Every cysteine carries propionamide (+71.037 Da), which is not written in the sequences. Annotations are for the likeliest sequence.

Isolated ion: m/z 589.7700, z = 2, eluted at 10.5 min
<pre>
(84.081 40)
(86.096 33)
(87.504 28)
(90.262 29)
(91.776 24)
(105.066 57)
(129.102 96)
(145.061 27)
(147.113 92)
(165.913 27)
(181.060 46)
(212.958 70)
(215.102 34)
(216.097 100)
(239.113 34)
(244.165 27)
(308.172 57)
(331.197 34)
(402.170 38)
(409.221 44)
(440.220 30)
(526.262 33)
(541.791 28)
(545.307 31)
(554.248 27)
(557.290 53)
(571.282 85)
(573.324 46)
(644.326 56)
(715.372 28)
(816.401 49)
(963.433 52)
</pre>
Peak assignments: y1 +K (147.113); y2 +P (244.165); y3 +S (331.197); y5 +PE (557.290); y6 +S (644.326); y7 +A (715.372); y8 +T (816.401); y9 +M[+15.9949] (963.433); b2 +SQ (216.097); y1-H2O (129.102); imm(K-NH3) (84.081)
Leading candidate: SQM[+15.9949]TASPESPK (prob. 0.99)
Molecular formula: C47H79N13O20S
Monoisotopic mass: 1177.5285 Da
Protein match: Protein 4.1 (EPB41, A0A3Q1LTG0)
Measured neutral mass: 1177.525 Da
Order not shown by the fragments: S1-Q2, P7-E8

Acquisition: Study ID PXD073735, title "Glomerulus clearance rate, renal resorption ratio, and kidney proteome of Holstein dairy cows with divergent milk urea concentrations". In terms of species, the sample is from Bos taurus. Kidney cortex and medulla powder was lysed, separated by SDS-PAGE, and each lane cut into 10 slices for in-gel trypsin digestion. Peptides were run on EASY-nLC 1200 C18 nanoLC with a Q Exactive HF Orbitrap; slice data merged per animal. Sample details: strain: German Holstein; material: kidney cortex and medulla; medium: total mixed ration, 15% crude protein. For digestion, trypsin was used. Run on Q Exactive HF.